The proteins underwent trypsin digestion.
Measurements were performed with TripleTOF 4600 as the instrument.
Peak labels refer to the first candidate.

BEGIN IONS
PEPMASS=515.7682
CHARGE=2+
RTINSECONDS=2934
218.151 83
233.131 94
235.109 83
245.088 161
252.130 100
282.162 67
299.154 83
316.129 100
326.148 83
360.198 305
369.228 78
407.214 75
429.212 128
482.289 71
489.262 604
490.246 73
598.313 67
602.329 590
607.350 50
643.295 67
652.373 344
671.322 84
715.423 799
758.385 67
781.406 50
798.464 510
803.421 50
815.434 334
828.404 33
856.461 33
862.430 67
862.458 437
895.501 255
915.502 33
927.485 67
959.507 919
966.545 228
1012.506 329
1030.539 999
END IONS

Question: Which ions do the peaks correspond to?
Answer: y3 +GQR (360.20) | y5 +LE (602.33) | y6 +L (715.42) | y7 +M[Oxidation] (862.46) | y8 +P (959.51) | b3 +APM[Oxidation] (316.13) | b4 +L (429.21) | y8-CH4SO (895.50) | b6-CH4SO (607.35) | precursor (1030.54)

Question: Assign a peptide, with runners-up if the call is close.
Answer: {"APM[Oxidation]LLEGQR": "98%"}

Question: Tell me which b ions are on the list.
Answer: b3 and b4.

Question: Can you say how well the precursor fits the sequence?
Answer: Error -5.7 ppm vs. calculated m/z 515.7711.